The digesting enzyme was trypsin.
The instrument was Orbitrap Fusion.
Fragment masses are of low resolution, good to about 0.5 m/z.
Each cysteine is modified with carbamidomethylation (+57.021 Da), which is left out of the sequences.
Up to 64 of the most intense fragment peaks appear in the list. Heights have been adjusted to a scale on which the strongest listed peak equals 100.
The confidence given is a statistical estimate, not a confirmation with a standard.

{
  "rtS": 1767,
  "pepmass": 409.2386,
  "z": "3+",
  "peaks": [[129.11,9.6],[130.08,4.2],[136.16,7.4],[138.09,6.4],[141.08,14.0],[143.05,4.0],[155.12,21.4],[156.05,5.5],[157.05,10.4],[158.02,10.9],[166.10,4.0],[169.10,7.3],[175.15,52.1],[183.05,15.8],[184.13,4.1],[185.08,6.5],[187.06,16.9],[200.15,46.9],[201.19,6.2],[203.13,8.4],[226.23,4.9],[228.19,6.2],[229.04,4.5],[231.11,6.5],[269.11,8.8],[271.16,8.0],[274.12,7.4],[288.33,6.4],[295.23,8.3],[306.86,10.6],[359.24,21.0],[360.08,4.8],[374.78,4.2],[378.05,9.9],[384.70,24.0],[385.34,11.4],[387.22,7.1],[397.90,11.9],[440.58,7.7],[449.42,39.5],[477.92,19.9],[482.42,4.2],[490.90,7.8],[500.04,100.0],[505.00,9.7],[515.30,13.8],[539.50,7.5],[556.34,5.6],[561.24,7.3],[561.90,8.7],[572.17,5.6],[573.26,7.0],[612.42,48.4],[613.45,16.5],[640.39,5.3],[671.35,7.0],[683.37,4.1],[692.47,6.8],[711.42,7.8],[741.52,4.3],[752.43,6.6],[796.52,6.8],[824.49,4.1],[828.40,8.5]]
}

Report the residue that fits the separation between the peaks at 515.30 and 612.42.
The gap amounts to 97.12; the matching residue is proline (P) at residue mass 97.05.

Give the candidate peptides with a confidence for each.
{"NLTERPGVALR": "99%"}

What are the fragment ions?
y1-H2O at 157.05 | y1-NH3 at 158.02 | y1 at 175.15 | a2 at 200.15 | b2 at 228.19 | y2-NH3 at 271.16 | y2 at 288.33 | y6++ at 306.86 | y3 at 359.24 | y3 13C at 360.08 | b7++ or y7++ at 384.70 | y8++ at 449.42 | y9++ at 500.04 | y5 at 515.30 | y10++ at 556.34 | y6 at 612.42 | y6 13C at 613.45 | b6 at 711.42

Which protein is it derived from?
Peptidase S9, prolyl oligopeptidase (MSMEG_4633, A0R158), residues 190 to 200.

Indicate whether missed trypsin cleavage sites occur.
No, none.